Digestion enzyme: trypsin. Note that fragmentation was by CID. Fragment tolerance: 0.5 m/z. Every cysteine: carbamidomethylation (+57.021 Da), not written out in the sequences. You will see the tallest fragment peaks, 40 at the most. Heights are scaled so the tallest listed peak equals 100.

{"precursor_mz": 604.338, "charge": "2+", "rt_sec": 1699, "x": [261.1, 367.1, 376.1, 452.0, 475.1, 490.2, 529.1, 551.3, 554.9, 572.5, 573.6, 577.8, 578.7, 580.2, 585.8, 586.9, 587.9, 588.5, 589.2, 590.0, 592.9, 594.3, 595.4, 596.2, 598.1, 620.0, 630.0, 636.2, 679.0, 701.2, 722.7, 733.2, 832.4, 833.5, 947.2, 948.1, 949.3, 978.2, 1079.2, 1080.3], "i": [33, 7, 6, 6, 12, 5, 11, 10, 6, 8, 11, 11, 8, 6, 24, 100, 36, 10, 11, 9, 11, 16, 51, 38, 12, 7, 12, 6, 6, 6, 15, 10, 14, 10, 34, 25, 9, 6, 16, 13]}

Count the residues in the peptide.
The peptide has 10 residues.

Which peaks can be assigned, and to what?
{"261.1": "y2", "367.1": "b6^2", "376.1": "y3", "475.1": "y4", "490.2": "b4-NH3", "595.4": "prec-H2O^2", "701.2": "y6", "733.2": "b6", "832.4": "b7", "947.2": "b8", "948.1": "b8 isotope", "978.2": "y8", "1079.2": "y9", "1080.3": "y9 isotope"}

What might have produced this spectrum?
{"KTNYLIVDNK": "confident"}

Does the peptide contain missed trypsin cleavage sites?
1, located after K1.

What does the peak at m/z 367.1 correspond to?
For m/z 367.1, the assignment is b6^2: the first 6 residues (KTNYLI), charge 2+.

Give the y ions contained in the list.
y2, y3, y4, y6, y8 and y9.

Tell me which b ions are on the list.
b6, b7 and b8.